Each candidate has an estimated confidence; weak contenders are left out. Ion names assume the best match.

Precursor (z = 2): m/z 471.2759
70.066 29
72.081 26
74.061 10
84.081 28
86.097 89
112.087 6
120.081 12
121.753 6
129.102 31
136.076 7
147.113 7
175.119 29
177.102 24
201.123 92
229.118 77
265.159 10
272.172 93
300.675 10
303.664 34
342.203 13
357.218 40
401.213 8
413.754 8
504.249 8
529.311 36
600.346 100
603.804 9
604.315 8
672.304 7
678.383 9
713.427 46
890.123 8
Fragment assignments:
  175.119 y(1) +R
  272.172 y(2) +P
  401.213 y(3) +E
  529.311 y(4) +K
  265.159 y(4)²⁺
  600.346 y(5) +A
  300.675 y(5)²⁺
  713.427 y(6) +L
  357.218 y(6)²⁺
  413.754 y(7)²⁺ +L
  229.118 b(2) +DL
  342.203 b(3) +L
  201.123 a(2)
  70.066 immonium P
  84.081 immonium K-NH3
  86.097 immonium L/I
  112.087 immonium R-NH3
Top hit: DLLAKEPR, confident, 99%
Modified residues: none
Error: +3.3 ppm
Matched intensity: 78%
Bond coverage: 7 of 7
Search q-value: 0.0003
Precursor neutral mass: 940.537 Da
Residues the ladder does not order: none

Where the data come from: The sample was prepared from Burkholderia sp. H5.7(2011). Sample conditions: strain: SRS-46; genome: SAMN08567954; material: cells; treatment: untreated (no uranium); dose: 0 µM uranium; time: 1 day; medium: 4 M medium with 0.04% yeast extract. The protease used was trypsin. Instrument | Q Exactive.